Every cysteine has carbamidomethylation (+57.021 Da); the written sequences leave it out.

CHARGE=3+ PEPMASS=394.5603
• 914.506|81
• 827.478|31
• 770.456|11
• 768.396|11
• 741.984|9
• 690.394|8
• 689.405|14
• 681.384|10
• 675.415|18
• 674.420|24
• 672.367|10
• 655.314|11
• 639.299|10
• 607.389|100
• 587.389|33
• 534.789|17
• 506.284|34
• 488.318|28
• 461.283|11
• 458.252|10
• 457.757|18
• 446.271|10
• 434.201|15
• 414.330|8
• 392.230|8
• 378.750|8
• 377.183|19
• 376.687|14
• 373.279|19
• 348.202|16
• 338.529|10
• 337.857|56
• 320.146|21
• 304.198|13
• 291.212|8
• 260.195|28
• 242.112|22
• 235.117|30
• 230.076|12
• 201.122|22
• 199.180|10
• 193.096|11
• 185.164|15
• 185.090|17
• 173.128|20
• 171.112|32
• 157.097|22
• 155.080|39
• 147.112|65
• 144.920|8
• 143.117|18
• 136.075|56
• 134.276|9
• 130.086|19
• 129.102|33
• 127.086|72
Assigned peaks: GP-CO internal at 127.086 | y1-H2O at 129.102 | y1-NH3 at 130.086 | imm(Y) at 136.075 | a2 at 143.117 | y1 at 147.112 | GP internal at 155.080 | PS-CO internal at 157.097 | b2 at 171.112 | PS internal at 185.090 | PH internal at 235.117 | GPS internal at 242.112 | y2 at 260.195 | y5++ at 304.198 | y9+++ at 337.857 | PHL internal at 348.202 | y3 at 373.279 | y8++ at 457.757 | PHLL internal at 461.283 | y9++ at 506.284 | y10++ at 534.789 | y5 at 607.389 | y6 at 770.456 | y7 at 827.478 | y8 at 914.506
Peptide candidates:
#1 IGPSGYPHLLK (99%)
Modified residues: none
Monoisotopic mass: 1180.6604 Da
Cleavages seen: 9 of 10
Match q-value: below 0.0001
Species: Caenorhabditis elegans
Neutral mass: 1180.659 Da
Residues whose order the peaks leave open: P7-H8

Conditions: The sample analysed here came from Caenorhabditis elegans. Sample details: material: embryos; treatment: heat stress (26 °C); extract: GFP-Trap immunoprecipitation. Digestion: trypsin. Measured on Orbitrap Exploris 480 (HCD).